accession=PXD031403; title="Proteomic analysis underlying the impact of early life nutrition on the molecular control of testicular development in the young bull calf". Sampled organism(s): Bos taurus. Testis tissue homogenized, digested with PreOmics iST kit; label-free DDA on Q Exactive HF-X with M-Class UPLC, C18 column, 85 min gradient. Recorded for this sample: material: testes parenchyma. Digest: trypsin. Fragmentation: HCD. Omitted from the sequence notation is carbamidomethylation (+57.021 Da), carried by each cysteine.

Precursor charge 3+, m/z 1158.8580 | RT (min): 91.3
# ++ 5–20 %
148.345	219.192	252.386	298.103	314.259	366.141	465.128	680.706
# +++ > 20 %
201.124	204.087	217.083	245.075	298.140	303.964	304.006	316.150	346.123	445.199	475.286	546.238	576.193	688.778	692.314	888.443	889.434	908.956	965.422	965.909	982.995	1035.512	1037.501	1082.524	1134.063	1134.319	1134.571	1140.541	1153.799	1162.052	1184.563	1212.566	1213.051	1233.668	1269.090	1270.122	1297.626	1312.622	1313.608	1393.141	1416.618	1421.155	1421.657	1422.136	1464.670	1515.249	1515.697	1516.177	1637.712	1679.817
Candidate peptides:
* VTDETSGCSLTCAQFHPDGLIFGTGTMDSQIK isolated at M+1: 0.90
Modified residues: only the fixed ones
Molecular formula: C146H229N39O53S3
Theoretical neutral mass: 3472.5585 Da
Explained intensity: 39%
Cleavages seen: 15 of 31
Taxon: Bos taurus
Order not fixed by the main ion series: V1-T2, G7-C8, C12-F15, P17-L20, G23-D28, S29-K32
Peak annotations: b2 (201.124) | b3-H2O (298.140) | b3 (316.150) | internal-TDE (346.123) | b4 (445.199) | y4 (475.286) | b5 (546.238) | y17++ (908.956) | y10 (1037.501) | y21++ (1162.052) | y11 (1184.563) | y22++ (1212.566) | y23++ (1269.090) | y12 (1297.626) | y24++ (1312.622) | y26++ (1421.155) | y26++ 13C (1421.657) | y27++ (1464.670) | y16 (1679.817)